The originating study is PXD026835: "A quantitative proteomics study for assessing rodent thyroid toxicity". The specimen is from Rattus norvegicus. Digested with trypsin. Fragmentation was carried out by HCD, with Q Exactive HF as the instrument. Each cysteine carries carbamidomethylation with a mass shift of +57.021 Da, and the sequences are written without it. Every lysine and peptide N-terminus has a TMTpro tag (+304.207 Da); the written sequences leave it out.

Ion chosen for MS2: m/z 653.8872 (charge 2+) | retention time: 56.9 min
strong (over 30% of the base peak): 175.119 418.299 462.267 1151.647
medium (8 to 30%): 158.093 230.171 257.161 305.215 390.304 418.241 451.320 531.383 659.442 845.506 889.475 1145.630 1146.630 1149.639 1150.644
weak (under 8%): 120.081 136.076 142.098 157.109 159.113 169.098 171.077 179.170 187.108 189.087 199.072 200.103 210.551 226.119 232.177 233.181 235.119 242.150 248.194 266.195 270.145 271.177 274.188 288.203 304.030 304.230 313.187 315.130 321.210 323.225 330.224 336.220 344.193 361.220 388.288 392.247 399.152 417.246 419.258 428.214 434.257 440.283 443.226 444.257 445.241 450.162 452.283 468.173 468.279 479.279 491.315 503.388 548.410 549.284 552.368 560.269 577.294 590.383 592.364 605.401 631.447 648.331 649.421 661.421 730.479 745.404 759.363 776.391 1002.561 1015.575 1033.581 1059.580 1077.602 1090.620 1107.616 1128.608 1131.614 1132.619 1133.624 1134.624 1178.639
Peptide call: LLQADTSVR
Reliability: 0.99
Elemental formula: C50[13C]7H100N14[15N]2O18
Calculated monoisotopic mass: 1305.7577 Da
Precursor mass error: +1.6 ppm
Order not fixed by the main ion series: none
Marked peaks: {"157.109": "y1-18", "158.093": "y1-17", "159.113": "int. SV-28", "169.098": "int. SV-18", "171.077": "int. TS-18", "175.119": "y1", "187.108": "int. SV", "189.087": "int. TS", "200.103": "int. QA", "242.150": "int. LQ", "257.161": "y2-17", "274.188": "y2", "305.215": "intact tag", "313.187": "int. LQA", "315.130": "int. QAD", "344.193": "y3-17", "361.220": "y3", "390.304": "a1", "418.299": "b1", "428.214": "int. LQAD", "444.257": "y4-18", "445.241": "y8^2", "462.267": "y4", "503.388": "a2", "531.383": "b2", "560.269": "y5-17", "577.294": "y5", "631.447": "a3", "648.331": "y6", "659.442": "b3", "730.479": "b4", "759.363": "y7-17", "776.391": "y7", "845.506": "b5", "889.475": "y8", "1015.575": "b7-18", "1033.581": "b7"}